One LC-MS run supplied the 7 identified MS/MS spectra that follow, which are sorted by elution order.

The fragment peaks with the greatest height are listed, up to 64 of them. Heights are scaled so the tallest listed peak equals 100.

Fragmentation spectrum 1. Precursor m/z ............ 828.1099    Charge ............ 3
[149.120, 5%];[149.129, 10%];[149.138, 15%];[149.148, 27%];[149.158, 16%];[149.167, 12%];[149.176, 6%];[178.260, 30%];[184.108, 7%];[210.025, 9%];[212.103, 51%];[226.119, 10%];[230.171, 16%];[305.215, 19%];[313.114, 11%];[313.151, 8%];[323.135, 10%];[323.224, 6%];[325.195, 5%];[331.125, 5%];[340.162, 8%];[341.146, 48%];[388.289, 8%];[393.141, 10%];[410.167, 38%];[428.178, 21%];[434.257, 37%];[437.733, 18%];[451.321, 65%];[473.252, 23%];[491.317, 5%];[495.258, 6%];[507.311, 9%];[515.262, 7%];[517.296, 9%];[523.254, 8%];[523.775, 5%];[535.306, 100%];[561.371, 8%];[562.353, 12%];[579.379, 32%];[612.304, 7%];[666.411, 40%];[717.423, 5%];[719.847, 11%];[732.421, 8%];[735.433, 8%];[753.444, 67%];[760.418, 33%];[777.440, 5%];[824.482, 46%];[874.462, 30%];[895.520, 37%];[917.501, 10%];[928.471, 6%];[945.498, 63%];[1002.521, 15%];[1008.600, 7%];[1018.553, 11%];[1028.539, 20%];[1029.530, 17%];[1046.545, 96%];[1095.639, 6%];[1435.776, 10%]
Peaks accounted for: 451.321 = y1 | 579.379 = y2 | 666.411 = y3 | 753.444 = y4 | 824.482 = y5 | 895.520 = y6 | 1008.600 = y7 | 1095.639 = y8 | 1435.776 = y11 | 434.257 = b1 | 535.306 = b2 | 760.418 = b4 | 874.462 = b5 | 945.498 = b6 | 1046.545 = b7 | 561.371 = y2-H2O | 562.353 = y2-NH3 | 325.195 = y3-NH3++ | 735.433 = y4-H2O | 517.296 = b2-H2O | 928.471 = b6-NH3 | 1028.539 = b7-H2O | 507.311 = a2 | 732.421 = a4 | 917.501 = a6 | 1018.553 = a7 | 184.108 = internal PN-CO | 212.103 = internal PN | 226.119 = internal PQ | 313.114 = internal NES-H2O | 313.151 = internal TPN | 323.135 = internal PNE-H2O | 331.125 = internal NES | 340.162 = internal PQN | 341.146 = internal PNE | 428.178 = internal PNES | 612.304 = internal PNESLA | 305.215 = whole tag
Interpretation: [+304.2071]-ETPQNATPNESLAASSQK[+304.2071] as its M+1 isotope
ID confidence: 99%
Theoretical neutral mass: 2480.3004 Da; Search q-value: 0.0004; Protein: Nascent polypeptide-associated complex subunit alpha, muscle-specific form (Naca, P70670)

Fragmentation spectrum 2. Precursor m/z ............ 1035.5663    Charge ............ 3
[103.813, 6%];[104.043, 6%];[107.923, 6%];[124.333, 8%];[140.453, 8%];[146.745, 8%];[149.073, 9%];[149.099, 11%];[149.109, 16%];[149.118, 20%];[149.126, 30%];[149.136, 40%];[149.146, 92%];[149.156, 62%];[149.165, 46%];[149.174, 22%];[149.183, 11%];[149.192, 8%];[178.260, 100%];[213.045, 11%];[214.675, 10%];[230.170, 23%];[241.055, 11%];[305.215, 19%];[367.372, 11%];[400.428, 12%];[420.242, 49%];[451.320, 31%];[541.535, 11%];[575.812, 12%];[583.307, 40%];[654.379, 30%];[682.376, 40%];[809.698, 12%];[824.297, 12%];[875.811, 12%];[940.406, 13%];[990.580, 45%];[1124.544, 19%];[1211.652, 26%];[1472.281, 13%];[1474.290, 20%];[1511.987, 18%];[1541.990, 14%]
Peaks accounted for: 451.320 = y1 | 990.580 = y12++ | 1211.652 = y16++ | 420.242 = b1 | 583.307 = b2 | 682.376 = b3 | 1124.544 = b7 | 654.379 = a3 | 305.215 = whole tag
Interpretation: [+304.2071]-DYVPTEDSPRLEVENK[+304.2071]GDK[+304.2071] as its M+1 isotope
ID confidence: 85%
Theoretical neutral mass: 3102.6655 Da; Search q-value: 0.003; Protein: Myomesin-1 (Myom1, Q62234)

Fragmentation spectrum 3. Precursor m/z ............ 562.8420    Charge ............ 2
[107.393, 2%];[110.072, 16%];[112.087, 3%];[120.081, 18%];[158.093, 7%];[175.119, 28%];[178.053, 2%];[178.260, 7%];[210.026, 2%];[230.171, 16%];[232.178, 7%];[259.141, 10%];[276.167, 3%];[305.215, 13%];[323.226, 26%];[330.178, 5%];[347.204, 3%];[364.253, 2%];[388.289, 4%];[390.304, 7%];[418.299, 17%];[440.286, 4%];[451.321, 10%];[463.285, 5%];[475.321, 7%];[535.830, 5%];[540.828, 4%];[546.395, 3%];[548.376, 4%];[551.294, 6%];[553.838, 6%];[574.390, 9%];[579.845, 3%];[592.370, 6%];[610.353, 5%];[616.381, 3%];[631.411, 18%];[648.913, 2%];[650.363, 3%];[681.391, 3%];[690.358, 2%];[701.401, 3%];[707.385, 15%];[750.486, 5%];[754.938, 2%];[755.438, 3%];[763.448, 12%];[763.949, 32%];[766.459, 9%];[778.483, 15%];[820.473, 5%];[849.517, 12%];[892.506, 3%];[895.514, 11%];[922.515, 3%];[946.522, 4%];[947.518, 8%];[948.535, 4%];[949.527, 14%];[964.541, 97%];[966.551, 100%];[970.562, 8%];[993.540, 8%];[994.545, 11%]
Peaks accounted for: 175.119 = y1 | 276.167 = y2 | 347.204 = y3 | 551.294 = y5 | 650.363 = y6 | 707.385 = y7 | 418.299 = b1 | 475.321 = b2 | 574.390 = b3 | 631.411 = b4 | 778.483 = b5 | 849.517 = b6 | 158.093 = y1-NH3 | 259.141 = y2-NH3 | 330.178 = y3-NH3 | 690.358 = y7-NH3 | 390.304 = a1 | 546.395 = a3 | 750.486 = a5 | 553.838 = prec-H2O++ | 112.087 = Imm-R-NH3 | 120.081 = Imm-F | 305.215 = whole tag
Interpretation: [+304.2071]-LGVGFATR
ID confidence: 99%
Theoretical neutral mass: 1123.6674 Da; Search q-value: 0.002; Peptide ends: one end was not made by the enzyme

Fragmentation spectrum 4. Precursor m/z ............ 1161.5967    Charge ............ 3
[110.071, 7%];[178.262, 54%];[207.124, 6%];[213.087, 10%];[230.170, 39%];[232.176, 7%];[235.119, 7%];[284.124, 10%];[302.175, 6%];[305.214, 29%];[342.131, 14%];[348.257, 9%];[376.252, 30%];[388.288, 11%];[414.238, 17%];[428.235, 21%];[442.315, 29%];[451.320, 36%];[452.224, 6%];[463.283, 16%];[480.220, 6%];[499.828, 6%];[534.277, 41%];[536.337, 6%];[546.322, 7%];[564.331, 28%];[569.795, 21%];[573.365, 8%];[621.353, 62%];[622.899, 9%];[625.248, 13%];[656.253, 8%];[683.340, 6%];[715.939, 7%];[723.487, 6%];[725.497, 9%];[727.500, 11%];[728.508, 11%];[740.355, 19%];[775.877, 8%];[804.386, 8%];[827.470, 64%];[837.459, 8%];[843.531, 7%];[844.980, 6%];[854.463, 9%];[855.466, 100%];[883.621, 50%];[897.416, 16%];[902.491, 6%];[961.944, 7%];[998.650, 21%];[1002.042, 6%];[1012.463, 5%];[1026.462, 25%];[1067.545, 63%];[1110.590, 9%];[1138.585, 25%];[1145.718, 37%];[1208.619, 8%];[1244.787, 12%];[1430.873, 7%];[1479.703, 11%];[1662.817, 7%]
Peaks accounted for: 451.320 = y1 | 883.621 = y2 | 442.315 = y2++ | 998.650 = y3 | 499.828 = y3++ | 1145.718 = y4 | 573.365 = y4++ | 1244.787 = y5 | 622.899 = y5++ | 1430.873 = y6 | 715.939 = y6++ | 844.980 = y8++ | 902.491 = y9++ | 1002.042 = y12++ | 376.252 = b1 | 463.283 = b2 | 564.331 = b3 | 621.353 = b4 | 855.466 = b6 | 428.235 = b6++ | 1067.545 = b8 | 534.277 = b8++ | 1138.585 = b9 | 569.795 = b9++ | 1479.703 = b12 | 740.355 = b12++ | 775.877 = b13++ | 804.386 = b14++ | 897.416 = b16++ | 961.944 = b17++ | 1026.462 = b18++ | 546.322 = b3-H2O | 837.459 = b6-H2O | 348.257 = a1 | 536.337 = a3 | 827.470 = a6 | 1110.590 = a9 | 207.124 = internal PH-CO | 213.087 = internal PD | 235.119 = internal PH | 284.124 = internal PDA | 342.131 = internal PED | 625.248 = internal PDAPED | 110.071 = Imm-H | 305.214 = whole tag
Interpretation: [+304.2071]-ASTGPHPDAPEDAGADEEWVFDK[+304.2071]K[+304.2071] as its M+1 isotope
ID confidence: 99%
Theoretical neutral mass: 3480.7619 Da; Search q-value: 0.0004; Protein: Myosin-binding protein C, cardiac-type (Mybpc3, Q3UIK0)

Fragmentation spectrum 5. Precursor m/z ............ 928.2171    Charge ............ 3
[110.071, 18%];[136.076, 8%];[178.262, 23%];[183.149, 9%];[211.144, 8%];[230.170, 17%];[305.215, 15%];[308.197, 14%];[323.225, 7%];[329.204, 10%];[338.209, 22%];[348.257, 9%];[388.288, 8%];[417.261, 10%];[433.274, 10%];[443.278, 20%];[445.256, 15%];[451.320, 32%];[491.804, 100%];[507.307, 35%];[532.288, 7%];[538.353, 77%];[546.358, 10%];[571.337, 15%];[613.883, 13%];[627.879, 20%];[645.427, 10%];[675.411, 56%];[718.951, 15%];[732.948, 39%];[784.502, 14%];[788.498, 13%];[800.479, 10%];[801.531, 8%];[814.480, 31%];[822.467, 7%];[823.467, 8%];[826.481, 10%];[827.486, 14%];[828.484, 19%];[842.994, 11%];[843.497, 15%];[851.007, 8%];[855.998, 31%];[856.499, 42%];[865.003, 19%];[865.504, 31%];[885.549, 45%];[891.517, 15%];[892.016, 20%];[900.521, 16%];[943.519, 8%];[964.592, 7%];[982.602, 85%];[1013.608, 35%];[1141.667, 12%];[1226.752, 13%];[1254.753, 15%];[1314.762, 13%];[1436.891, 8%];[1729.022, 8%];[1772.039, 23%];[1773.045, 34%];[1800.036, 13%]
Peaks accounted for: 451.320 = y1 | 538.353 = y2 | 675.411 = y3 | 338.209 = y3++ | 788.498 = y4 | 885.549 = y5 | 443.278 = y5++ | 982.602 = y6 | 491.804 = y6++ | 433.274 = b1 | 546.358 = b2 | 645.427 = b3 | 801.531 = b4 | 1013.608 = b6 | 507.307 = b6++ | 1141.667 = b7 | 571.337 = b7++ | 1254.753 = b8 | 627.879 = b8++ | 732.948 = b10++ | 814.480 = b11++ | 865.003 = b12++ | 1800.036 = b13 | 900.521 = b13++ | 329.204 = y3-H2O++ | 964.592 = y6-H2O | 784.502 = b4-NH3 | 855.998 = b12-H2O++ | 891.517 = b13-H2O++ | 892.016 = b13-NH3++ | 1226.752 = a8 | 1772.039 = a13 | 183.149 = internal LP-CO | 211.144 = internal LP | 308.197 = internal PPL | 445.256 = internal PPLH | 532.288 = internal PPLHS | 110.071 = Imm-H | 136.076 = Imm-Y | 305.215 = whole tag | 856.499 = b12-H2O++ M+1 | 865.504 = b12++ M+1 | 1773.045 = a13 M+1
Interpretation: [+304.2071]-QLVRPDQLPIYTAPPLHSK[+304.2071] as its M+1 isotope
ID confidence: 99%
Theoretical neutral mass: 2780.6198 Da; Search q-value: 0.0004; Protein: MICOS complex subunit Mic27 (Apool, Q78IK4)

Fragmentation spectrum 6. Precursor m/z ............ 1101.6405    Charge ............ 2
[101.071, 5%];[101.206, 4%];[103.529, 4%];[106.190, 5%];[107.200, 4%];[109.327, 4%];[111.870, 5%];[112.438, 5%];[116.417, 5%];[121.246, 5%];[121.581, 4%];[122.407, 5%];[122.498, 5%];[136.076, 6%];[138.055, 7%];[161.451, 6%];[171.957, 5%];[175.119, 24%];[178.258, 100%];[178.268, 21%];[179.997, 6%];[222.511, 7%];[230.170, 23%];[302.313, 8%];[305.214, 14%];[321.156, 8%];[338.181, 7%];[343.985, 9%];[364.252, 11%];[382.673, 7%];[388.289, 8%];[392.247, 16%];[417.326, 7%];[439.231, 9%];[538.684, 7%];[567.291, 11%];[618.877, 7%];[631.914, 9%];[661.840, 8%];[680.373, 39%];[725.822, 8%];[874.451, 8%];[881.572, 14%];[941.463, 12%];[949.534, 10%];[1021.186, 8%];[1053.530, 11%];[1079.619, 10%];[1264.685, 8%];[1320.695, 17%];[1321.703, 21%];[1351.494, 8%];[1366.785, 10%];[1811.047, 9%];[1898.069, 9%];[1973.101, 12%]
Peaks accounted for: 175.119 = y1 | 338.181 = y2 | 439.231 = y3 | 567.291 = y4 | 680.373 = y5 | 1053.530 = y8 | 1320.695 = y11 | 392.247 = b1 | 881.572 = b3 | 321.156 = y2-NH3 | 364.252 = a1 | 101.071 = Imm-Q | 136.076 = Imm-Y | 305.214 = whole tag | 1321.703 = y11 M+1
Interpretation: [+304.2071]-SGK[+304.2071]GPILMELQTYR as its M+1 isotope
ID confidence: 99%
Theoretical neutral mass: 2200.2535 Da; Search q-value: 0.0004; Protein: Pyruvate dehydrogenase E1 component subunit alpha, somatic form, mitochondrial (Pdha1, P35486)

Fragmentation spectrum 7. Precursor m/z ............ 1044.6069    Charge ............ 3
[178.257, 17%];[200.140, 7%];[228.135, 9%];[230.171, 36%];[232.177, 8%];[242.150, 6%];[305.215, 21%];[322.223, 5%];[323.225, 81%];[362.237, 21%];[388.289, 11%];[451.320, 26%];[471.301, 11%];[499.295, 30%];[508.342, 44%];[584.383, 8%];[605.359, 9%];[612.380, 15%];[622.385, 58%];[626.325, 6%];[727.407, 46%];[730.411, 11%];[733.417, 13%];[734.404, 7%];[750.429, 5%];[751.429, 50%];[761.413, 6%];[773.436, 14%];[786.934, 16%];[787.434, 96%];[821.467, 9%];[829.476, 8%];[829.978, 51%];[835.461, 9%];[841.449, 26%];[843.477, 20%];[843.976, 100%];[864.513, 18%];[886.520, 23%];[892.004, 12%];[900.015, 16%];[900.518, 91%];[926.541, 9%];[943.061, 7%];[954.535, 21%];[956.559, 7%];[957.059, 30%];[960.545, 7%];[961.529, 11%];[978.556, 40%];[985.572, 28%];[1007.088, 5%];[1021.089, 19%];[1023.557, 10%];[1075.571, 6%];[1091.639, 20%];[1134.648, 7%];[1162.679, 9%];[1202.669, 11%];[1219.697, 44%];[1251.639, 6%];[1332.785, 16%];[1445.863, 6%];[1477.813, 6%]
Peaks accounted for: 451.320 = y1 | 508.342 = y2 | 622.385 = y3 | 751.429 = y4 | 864.513 = y5 | 978.556 = y6 | 1091.639 = y7 | 1162.679 = y8 | 1219.697 = y9 | 1332.785 = y10 | 1445.863 = y11 | 605.359 = y3-NH3 | 733.417 = y4-H2O | 734.404 = y4-NH3 | 960.545 = y6-H2O | 961.529 = y6-NH3 | 1202.669 = y9-NH3 | 985.572 = y16-NH3++ | 242.150 = internal IGA | 305.215 = whole tag
Interpretation: [+304.2071]-FRGHLDNISNNLLIGAINIENGK[+304.2071] as its M+1 isotope
ID confidence: 85%
Theoretical neutral mass: 3129.7544 Da; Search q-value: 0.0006; Protein: Aconitate hydratase, mitochondrial (Aco2, Q99KI0)

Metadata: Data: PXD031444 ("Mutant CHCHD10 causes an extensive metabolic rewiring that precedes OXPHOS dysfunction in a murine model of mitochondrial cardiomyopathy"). The specimen is from Mus musculus. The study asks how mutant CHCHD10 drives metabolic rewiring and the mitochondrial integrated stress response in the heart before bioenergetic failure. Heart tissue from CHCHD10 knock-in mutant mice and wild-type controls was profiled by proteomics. Sample details: material: heart. Protein cleavage by trypsin. Fragmentation was carried out by HCD, with Orbitrap Fusion Lumos as the instrument.